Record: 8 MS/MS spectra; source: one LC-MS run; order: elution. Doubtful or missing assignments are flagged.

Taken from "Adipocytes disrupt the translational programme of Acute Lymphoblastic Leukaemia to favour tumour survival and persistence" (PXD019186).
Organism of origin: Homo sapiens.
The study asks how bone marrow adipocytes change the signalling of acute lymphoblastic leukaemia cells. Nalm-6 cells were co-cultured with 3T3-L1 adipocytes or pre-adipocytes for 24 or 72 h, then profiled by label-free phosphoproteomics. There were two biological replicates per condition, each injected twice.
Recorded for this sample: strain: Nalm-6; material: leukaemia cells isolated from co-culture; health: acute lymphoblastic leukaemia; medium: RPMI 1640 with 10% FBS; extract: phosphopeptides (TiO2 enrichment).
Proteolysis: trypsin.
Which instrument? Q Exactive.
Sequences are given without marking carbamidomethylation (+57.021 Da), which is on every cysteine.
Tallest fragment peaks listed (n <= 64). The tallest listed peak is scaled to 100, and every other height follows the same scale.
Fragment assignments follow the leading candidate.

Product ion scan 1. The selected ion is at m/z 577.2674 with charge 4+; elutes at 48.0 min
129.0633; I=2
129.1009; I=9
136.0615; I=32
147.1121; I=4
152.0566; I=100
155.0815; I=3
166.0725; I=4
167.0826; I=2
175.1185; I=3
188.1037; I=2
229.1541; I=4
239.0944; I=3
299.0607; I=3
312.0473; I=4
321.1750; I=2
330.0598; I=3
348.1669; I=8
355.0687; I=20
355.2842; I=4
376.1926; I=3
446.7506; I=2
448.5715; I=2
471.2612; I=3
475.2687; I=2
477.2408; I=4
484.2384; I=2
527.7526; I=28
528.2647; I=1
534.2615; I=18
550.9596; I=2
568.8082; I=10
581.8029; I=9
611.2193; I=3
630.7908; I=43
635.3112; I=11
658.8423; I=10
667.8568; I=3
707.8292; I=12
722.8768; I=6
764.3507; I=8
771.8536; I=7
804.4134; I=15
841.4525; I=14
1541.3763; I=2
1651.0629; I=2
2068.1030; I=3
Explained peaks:
175.1185,y1
376.1926,y3
477.2408,y4
534.2615,y5
635.3112,y6
764.3507,y7
611.2193,b5
630.7908,b11^2
707.8292,b13^2
771.8536,b14^2
581.8029,b11-H3PO4^2
658.8423,b13-H3PO4^2
Rank 1: S(ph)RSAEPRPELGPGQETGTNSR [55%]; SRS(ph)AEPRPELGPGQETGTNSR [35%]
Too few site-determining ions to place the modification firmly.
Source protein: Microtubule cross-linking factor 1 (MTCL1, Q9Y4B5) | Species: Homo sapiens

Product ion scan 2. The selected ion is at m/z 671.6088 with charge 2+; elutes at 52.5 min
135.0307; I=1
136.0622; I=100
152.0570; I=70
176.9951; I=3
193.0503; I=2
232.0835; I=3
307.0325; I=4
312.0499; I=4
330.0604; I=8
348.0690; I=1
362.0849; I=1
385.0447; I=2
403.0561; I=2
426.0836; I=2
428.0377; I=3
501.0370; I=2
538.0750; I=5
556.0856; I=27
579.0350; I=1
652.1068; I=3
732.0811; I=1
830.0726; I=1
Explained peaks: nothing assigned
Rank 1: no confident match

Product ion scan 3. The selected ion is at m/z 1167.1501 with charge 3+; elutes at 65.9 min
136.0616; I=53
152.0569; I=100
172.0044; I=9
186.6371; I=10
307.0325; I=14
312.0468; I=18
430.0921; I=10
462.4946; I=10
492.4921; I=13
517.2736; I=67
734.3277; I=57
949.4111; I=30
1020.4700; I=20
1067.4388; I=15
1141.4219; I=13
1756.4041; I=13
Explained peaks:
517.2736,y5
734.3277,y7
949.4111,y9
1020.4700,y10
Rank 1: LQGTSSHSADT(ph)PEASLDSGEGPSGMASQGCPSASR [15%]; LQGTS(ph)SHSADTPEASLDSGEGPSGMASQGCPSASR [10%]; LQGTSS(ph)HSADTPEASLDSGEGPSGMASQGCPSASR [5%]; LQGTSSHS(ph)ADTPEASLDSGEGPSGMASQGCPSASR [5%]
Too few site-determining ions to place the modification firmly.

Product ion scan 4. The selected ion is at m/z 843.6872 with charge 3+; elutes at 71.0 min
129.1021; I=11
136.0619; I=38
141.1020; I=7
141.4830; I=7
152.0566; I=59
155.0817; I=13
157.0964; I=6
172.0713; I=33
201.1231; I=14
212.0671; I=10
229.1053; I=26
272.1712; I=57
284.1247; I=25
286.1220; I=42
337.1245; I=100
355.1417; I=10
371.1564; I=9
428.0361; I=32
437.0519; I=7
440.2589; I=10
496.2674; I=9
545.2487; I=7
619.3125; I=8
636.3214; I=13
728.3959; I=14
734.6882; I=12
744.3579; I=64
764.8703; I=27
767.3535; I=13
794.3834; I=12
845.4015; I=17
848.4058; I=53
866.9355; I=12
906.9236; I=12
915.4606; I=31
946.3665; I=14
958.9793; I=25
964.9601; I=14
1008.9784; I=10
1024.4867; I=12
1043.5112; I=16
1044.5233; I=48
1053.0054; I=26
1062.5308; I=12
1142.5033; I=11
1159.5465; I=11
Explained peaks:
272.1712,y2
946.3665,y8
1142.5033,y10
286.1220,b3
636.3214,y6-H3PO4
848.4058,y8-H3PO4
1044.5233,y10-H3PO4
284.1247,PDA internal
371.1564,PDAS internal
Rank 1: MPGMSPANPSLHS(ph)PVPDASHS(ph)PR [35%]; MPGMSPANPSLHS(ph)PVPDAS(ph)HSPR [10%]; MPGMSPANPS(ph)LHSPVPDASHS(ph)PR [5%]
Too few site-determining ions to place the modification firmly.

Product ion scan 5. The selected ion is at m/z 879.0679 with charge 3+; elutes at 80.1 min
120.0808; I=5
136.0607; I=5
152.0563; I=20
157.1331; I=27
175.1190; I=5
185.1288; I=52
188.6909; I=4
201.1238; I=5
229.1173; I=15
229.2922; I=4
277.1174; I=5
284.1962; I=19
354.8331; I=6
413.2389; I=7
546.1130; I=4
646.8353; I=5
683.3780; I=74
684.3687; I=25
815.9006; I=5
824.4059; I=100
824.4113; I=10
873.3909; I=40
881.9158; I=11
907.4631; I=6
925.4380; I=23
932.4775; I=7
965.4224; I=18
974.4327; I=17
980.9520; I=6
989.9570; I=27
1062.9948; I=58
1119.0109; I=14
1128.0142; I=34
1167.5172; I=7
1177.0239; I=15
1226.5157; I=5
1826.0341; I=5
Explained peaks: nothing assigned
Rank 1: unassigned

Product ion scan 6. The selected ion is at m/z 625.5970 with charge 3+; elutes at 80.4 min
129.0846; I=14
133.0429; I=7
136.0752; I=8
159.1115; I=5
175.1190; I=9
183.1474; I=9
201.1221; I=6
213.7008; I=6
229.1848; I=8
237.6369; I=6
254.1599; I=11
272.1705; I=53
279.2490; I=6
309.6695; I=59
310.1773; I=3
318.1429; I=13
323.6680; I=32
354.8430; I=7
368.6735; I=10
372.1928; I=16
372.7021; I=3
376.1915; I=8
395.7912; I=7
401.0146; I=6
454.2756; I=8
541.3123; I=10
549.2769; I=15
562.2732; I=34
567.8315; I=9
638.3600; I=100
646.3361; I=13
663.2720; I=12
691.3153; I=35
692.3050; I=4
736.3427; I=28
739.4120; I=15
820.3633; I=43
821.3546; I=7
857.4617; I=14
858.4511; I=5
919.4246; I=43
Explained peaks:
175.1190,y1
272.1705,y2
736.3427,y6
368.6735,y6^2
663.2720,b6
254.1599,y2-H2O
454.2756,y4-H3PO4
541.3123,y5-H3PO4
638.3600,y6-H3PO4
739.4120,y7-H3PO4
820.3633,y7-NH3
201.1221,SL internal
133.0429,C(cam) immonium
Rank 1: T(ph)PSSPLQSCTPSLS(ph)PR [45%]; TPSS(ph)PLQSCTPSLS(ph)PR [25%]; TPS(ph)SPLQSCTPSLS(ph)PR [10%]; TPSSPLQS(ph)CTPSLS(ph)PR [5%]
Too few site-determining ions to place the modification firmly.
Source protein: Adrenocortical dysplasia protein homolog (ACD, Q96AP0) | Species: Homo sapiens

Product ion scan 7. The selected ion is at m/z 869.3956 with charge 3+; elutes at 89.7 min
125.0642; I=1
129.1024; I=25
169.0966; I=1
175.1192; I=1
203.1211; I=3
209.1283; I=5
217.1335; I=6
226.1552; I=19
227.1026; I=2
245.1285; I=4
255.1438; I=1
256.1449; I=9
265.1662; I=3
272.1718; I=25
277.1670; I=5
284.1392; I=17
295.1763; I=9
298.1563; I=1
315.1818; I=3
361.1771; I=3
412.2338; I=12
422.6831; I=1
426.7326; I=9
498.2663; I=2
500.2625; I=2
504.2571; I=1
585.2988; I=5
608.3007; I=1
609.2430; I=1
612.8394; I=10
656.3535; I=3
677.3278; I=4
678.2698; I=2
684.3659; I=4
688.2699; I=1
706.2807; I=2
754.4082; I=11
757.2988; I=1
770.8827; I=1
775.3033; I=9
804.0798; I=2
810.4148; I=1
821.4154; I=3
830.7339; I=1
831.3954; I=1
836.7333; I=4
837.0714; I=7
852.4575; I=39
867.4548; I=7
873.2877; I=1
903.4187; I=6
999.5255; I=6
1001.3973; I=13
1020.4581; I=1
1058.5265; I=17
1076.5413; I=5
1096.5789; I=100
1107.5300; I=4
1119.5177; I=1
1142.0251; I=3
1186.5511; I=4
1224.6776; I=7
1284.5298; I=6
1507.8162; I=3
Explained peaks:
175.1192,y1
272.1718,y2
498.2663,y4
585.2988,y5
684.3659,y6
852.4575,y8
426.7326,y8^2
999.5255,y9
500.2625,y9^2
1096.5789,y10
1224.6776,y11
612.8394,y11^2
1507.8162,y13
754.4082,y13^2
867.4548,y15^2
226.1552,b2
706.2807,b6
873.2877,b7
255.1438,y2-NH3
810.4148,y14-NH3^2
1058.5265,y19-H3PO4^2
1142.0251,y20-H3PO4^2
209.1283,b2-NH3
295.1763,b3-H3PO4
608.3007,b6-H3PO4
688.2699,b6-H2O
775.3033,b7-H3PO4
1001.3973,b9-H3PO4
1284.5298,b11-H3PO4
836.7333,prec-H3PO4^3
169.0966,PA internal
217.1335,PF-CO internal
227.1026,PE internal
245.1285,PF internal
256.1449,PW-CO internal
284.1392,PW internal
315.1818,WK internal
412.2338,PWK internal
656.3535,PWKPF internal
837.0714,prec-H3PO4^3 isotope
Rank 1: KPS(ph)PSES(ph)PEPWKPFPAVSPEPR [98%]
Formula: C113H170N28O39P2 | Source protein: Chromosome alignment-maintaining phosphoprotein 1 (CHAMP1, Q96JM3) | Species: Homo sapiens

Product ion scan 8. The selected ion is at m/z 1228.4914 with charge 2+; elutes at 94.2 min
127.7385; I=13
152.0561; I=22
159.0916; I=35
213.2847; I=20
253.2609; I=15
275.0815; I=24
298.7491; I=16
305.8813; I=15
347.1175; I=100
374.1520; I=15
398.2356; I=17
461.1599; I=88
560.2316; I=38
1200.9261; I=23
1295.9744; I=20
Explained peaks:
347.1175,b2
461.1599,b3
560.2316,b4
275.0815,CN internal
374.1520,CNV internal
159.0916,W immonium
Rank 1: WCNVQSTQDEFEELTM(ox)S(ph)QK [25%]; WCNVQS(ph)TQDEFEELTM(ox)SQK [15%]; WCNVQSTQDEFEELT(ph)M(ox)SQK [15%]
Too few site-determining ions to place the modification firmly.